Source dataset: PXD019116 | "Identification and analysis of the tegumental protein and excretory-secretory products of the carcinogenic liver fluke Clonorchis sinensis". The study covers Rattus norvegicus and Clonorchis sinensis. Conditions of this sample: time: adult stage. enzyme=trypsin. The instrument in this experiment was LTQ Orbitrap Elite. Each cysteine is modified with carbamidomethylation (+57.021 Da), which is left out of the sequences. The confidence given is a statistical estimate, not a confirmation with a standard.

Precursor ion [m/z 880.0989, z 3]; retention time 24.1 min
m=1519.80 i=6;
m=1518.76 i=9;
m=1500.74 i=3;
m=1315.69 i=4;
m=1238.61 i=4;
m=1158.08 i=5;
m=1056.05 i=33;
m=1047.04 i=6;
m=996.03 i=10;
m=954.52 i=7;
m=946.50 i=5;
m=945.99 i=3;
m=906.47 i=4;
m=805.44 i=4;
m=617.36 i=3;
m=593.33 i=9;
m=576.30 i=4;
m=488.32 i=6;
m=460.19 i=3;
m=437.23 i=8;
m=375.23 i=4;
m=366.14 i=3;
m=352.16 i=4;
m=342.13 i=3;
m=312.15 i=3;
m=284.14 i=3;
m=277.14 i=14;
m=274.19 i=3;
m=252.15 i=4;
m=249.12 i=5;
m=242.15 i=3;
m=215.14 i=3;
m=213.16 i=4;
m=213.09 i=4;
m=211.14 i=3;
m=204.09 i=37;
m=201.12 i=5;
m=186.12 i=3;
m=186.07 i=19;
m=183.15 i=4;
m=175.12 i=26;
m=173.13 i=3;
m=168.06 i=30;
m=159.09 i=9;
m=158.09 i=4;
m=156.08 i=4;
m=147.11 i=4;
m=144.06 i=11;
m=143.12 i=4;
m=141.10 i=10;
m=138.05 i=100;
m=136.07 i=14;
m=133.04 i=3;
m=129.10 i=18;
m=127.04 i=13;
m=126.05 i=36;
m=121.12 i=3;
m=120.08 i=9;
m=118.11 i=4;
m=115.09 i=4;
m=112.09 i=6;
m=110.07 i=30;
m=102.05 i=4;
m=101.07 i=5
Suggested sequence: LWHRPWIN(+730.26)STEITVR
Assignment confidence: high
Mods: an N-glycan of composition HexNAc2Hex2 on N8
Elemental formula: C116H180N28O42
Monoisotopic mass: 2637.2810 Da
Error: -2.3 ppm
Precursor neutral mass: 2637.275 Da
Explained peaks:
m=1519.80 i=6 ?;
m=1518.76 i=9 ?;
m=1500.74 i=3 ?;
m=1315.69 i=4 y11;
m=1238.61 i=4 Y3²⁺;
m=1158.08 i=5 ?;
m=1056.05 i=33 Y1²⁺;
m=1047.04 i=6 ?;
m=996.03 i=10 ?;
m=954.52 i=7 Y0²⁺;
m=946.50 i=5 ?;
m=945.99 i=3 ?;
m=906.47 i=4 ?;
m=805.44 i=4 y7;
m=617.36 i=3 y5;
m=593.33 i=9 b4;
m=576.30 i=4 b4-NH3;
m=488.32 i=6 y4;
m=460.19 i=3 ?;
m=437.23 i=8 b3;
m=375.23 i=4 y3;
m=366.14 i=3 HexHexNAc oxonium;
m=352.16 i=4 ?;
m=342.13 i=3 ?;
m=312.15 i=3 ?;
m=284.14 i=3 int PW;
m=277.14 i=14 ?;
m=274.19 i=3 y2;
m=252.15 i=4 ?;
m=249.12 i=5 ?;
m=242.15 i=3 ?;
m=215.14 i=3 int IT;
m=213.16 i=4 ?;
m=213.09 i=4 ?;
m=211.14 i=3 ?;
m=204.09 i=37 HexNAc oxonium;
m=201.12 i=5 int TV;
m=186.12 i=3 ?;
m=186.07 i=19 HexNAc-H2O oxonium;
m=183.15 i=4 ?;
m=175.12 i=26 y1;
m=173.13 i=3 int TV-CO;
m=168.06 i=30 HexNAc-2H2O oxonium;
m=159.09 i=9 W immonium;
m=158.09 i=4 y1-NH3;
m=156.08 i=4 ?;
m=147.11 i=4 ?;
m=144.06 i=11 HexNAc fragment oxonium;
m=143.12 i=4 ?;
m=141.10 i=10 ?;
m=138.05 i=100 HexNAc fragment oxonium;
m=136.07 i=14 ?;
m=133.04 i=3 ?;
m=129.10 i=18 ?;
m=127.04 i=13 ?;
m=126.05 i=36 ?;
m=121.12 i=3 ?;
m=120.08 i=9 ?;
m=118.11 i=4 ?;
m=115.09 i=4 ?;
m=112.09 i=6 R-NH3 immonium;
m=110.07 i=30 H immonium;
m=102.05 i=4 E immonium;
m=101.07 i=5 ?